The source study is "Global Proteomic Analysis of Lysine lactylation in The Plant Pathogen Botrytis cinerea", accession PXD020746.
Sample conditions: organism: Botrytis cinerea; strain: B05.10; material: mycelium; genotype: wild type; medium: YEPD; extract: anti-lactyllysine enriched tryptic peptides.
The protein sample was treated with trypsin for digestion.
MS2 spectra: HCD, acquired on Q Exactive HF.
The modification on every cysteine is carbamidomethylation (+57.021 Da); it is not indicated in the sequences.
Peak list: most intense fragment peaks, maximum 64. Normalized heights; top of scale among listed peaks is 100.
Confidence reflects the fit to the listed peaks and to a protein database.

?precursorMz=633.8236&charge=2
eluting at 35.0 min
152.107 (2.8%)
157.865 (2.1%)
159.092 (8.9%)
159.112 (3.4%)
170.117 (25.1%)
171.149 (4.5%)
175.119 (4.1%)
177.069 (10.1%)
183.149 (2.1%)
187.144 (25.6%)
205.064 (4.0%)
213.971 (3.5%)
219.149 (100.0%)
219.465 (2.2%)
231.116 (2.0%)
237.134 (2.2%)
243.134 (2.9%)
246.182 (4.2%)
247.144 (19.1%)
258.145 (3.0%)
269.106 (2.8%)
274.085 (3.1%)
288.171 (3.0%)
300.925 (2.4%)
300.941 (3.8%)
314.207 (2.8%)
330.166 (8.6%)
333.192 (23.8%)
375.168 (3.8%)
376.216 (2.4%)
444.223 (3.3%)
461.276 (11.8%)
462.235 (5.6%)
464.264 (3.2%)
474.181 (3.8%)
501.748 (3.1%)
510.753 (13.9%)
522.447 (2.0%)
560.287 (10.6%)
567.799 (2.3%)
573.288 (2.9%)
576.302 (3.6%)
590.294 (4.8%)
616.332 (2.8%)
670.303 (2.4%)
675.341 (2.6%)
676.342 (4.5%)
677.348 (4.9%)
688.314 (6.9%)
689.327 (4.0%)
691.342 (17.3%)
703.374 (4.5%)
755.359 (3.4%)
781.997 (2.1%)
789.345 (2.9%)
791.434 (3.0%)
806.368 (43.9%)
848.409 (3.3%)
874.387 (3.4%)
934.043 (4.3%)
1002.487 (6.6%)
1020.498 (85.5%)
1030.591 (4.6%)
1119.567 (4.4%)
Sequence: FVK(hib)DTQEWK (90%)
Modifications: hydroxyisobutyrylation on K3
Explained intensity: 68%
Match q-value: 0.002
Stretches of unproven order: W8-K9
Fragment annotation:
ion	m/z
y2+ +WK	333.192
y3+ +E	462.235
y4+ +Q	590.294
y5+ +T	691.342
y6+ +D	806.368
y7+ +K(hib)	1020.498
y7++	510.753
y8+ +V	1119.567
y8++	560.287
b2+ +FV	247.144
b3+ +K(hib)	461.276
b4+ +D	576.302
b5+ +T	677.348
y3-H2O+	444.223
y6-NH3+	789.345
y7-H2O+	1002.487
y7-H2O++	501.748
a2+	219.149
int(VK(hib))	314.207
int(K(hib)D)	330.166
int(DTQE)	474.181
imm(W)	159.092